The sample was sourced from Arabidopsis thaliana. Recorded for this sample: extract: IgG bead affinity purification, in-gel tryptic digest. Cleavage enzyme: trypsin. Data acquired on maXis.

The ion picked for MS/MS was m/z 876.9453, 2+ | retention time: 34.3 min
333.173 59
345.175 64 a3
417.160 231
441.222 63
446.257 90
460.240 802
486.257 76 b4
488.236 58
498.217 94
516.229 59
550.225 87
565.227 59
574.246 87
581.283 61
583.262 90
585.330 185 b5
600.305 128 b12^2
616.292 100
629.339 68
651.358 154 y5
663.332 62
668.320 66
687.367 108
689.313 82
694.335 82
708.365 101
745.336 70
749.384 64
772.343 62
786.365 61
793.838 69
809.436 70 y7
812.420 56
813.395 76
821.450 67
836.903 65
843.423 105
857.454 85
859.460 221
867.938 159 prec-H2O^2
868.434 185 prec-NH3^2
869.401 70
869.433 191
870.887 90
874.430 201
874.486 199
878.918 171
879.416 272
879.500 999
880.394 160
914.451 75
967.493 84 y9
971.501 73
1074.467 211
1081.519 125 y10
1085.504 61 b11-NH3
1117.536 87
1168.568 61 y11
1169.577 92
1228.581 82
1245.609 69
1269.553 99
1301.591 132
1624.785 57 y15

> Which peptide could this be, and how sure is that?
{"KDEIVSNSASAPMYLK": 0.99}